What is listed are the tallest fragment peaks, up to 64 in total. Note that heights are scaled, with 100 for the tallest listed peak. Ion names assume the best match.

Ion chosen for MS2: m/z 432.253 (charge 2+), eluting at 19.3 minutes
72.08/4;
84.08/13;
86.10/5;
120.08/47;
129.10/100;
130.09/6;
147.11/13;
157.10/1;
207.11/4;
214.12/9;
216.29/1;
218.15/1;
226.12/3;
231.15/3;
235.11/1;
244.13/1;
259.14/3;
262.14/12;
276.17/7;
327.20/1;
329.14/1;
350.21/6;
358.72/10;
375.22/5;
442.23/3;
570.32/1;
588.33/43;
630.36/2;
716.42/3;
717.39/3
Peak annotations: 147.11 = y1 | 262.14 = y2 | 375.22 = y3 | 588.33 = y6 | 716.42 = y7 | 358.72 = y7^2 | 276.17 = b2 | 717.39 = b7 | 129.10 = y1-18 | 130.09 = y1-17 | 244.13 = y2-18 | 570.32 = y6-18 | 350.21 = y7-17^2 | 259.14 = b2-17 | 157.10 = int(GV) | 214.12 = int(GGV) | 327.20 = int(GGVL) | 72.08 = imm(V) | 84.08 = imm(K-17) | 86.10 = imm(L/I) | 120.08 = imm(F)
Call: FKGGVLDK 99%
Molecular formula: C40H66N10O11
Calculated monoisotopic mass: 862.4913 Da
Explained intensity: 94%
Bond coverage: 5 of 7
Protein: Apolipophorins (100120378, A0A7M7G5E8)
Protein's organism: Nasonia vitripennis
Measured neutral mass: 862.491 Da

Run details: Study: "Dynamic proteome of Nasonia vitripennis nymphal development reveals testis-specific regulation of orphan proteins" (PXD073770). The sample was taken from Nasonia vitripennis. Enzyme used for proteolysis: trypsin. MS/MS acquired on Q Exactive HF.